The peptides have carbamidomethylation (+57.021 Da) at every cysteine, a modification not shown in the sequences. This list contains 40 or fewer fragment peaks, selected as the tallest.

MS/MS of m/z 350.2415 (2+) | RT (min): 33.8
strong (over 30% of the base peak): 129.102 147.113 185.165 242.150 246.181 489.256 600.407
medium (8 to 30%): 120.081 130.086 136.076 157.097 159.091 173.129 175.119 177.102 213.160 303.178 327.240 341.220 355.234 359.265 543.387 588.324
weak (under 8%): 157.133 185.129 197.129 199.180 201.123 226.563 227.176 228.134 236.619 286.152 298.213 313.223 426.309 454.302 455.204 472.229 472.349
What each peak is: a2 = 129.10, y1-NH3 = 130.09, y1 = 147.11, b2 = 157.10, b3 = 228.13, internal-GAL = 242.15, y2 = 246.18, internal-ALI = 298.21, a4 = 313.22, b4 = 341.22, internal-GALI = 355.23, y3 = 359.27, a5 = 426.31, b5 = 454.30, y4 = 472.35, y5 = 543.39, y6 = 600.41
Call: VGALIVK 0.99
Chemical formula: C33H62N8O8 | Theoretical neutral mass: 698.4691 Da | Explained intensity: 51% | Cleavages seen: 6 of 6 | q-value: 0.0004 | Taxon: Fervidobacterium pennivorans | Precursor neutral mass: 698.468 Da | Order taken from the database: none

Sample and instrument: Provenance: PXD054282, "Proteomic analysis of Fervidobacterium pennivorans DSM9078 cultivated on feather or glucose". The material is from Fervidobacterium pennivorans DSM 9078. Sample conditions: strain: DSM 9078; genome: CP003260. Cleavage enzyme: trypsin. The data come from Orbitrap Exploris 480.